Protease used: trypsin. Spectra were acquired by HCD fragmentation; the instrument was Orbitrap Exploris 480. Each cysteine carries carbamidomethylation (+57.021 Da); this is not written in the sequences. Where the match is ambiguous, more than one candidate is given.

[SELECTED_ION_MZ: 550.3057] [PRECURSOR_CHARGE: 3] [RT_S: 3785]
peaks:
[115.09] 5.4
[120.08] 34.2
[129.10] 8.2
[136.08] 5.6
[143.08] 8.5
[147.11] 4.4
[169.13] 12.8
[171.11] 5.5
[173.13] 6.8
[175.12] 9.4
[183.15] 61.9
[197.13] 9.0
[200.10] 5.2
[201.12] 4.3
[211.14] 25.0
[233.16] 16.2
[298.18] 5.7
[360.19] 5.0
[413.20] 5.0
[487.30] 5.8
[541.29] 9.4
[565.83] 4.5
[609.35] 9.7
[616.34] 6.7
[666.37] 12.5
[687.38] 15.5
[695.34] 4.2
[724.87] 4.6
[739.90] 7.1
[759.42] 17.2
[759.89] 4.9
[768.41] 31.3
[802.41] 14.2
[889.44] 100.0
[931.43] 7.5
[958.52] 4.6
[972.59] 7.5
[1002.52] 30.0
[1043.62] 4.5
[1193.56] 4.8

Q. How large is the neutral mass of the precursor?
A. The calculation (m/z − 1.00728) × 3 returns 1647.895 Da.

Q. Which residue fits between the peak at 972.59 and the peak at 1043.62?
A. Here the gap is 71.03, a match for alanine (A) with its residue mass of 71.04.

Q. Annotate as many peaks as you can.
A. y1 = 175.12; y9 = 972.59; y10 = 1043.62; y11^2 = 565.83; y12^2 = 609.35; y13^2 = 666.37; y14^2 = 739.90; y15^2 = 768.41; b2 = 171.11; y15-NH3^2 = 759.89; Imm-F = 120.08

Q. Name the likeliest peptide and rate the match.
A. {"IGFNSSAGISKEGLLR": "99%"}

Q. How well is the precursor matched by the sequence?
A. That is an error of +0.5 ppm, since the calculated m/z is 550.3054.

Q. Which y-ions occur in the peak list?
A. y1, y9, y10, y11, y12, y13, y14 and y15.